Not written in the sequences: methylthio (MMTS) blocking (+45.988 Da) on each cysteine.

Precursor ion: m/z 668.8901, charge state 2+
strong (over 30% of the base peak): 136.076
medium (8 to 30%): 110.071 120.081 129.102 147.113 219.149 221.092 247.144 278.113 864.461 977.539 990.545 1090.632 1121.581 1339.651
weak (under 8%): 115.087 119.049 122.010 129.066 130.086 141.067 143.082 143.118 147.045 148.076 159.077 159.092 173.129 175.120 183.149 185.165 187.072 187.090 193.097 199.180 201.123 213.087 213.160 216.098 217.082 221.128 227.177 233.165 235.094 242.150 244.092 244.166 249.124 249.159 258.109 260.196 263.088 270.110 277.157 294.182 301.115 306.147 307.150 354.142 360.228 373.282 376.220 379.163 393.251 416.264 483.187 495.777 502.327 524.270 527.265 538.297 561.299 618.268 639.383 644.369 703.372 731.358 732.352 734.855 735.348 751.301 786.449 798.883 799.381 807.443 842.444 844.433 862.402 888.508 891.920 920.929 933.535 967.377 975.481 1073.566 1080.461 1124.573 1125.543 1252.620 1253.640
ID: FVLLGYLDQLR
Chance of being right: 99%
Modified residues: none
Formula: C64H101N15O16
Share of listed intensity explained: 35%
Bond coverage: 7 of 10
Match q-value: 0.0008
From protein: DnaJ homolog subfamily C member 16 (Dnajc16, Q5FVM7)
Residues: 473-483
Organism: Rattus norvegicus
Precursor neutral mass: 1335.766 Da
Order not fixed by the main ion series: F1-V2, L7-D8, Q9-L10
What each peak is:
F immonium 120.081
Y immonium 136.076
y1 175.120
a2 219.149
b2 247.144
b3 360.228
y3 416.264
y5 644.369
y6 807.443
y7 864.461
y8 977.539
y9 1090.632

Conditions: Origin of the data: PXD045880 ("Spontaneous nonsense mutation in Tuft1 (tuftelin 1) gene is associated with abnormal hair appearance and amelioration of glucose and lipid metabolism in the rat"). Species sampled: Rattus norvegicus. The study asks how a spontaneous nonsense mutation in the Tuft1 gene, found in the BXH6 recombinant inbred rat strain, affects glucose and lipid metabolism. Liver proteomes of four wild-type and four Tuft1 mutant BXH6 rats were compared by label-free DDA proteomics. Peptides were generated by digestion with trypsin. The instrument in this experiment was Orbitrap Exploris 480; ions were fragmented by HCD.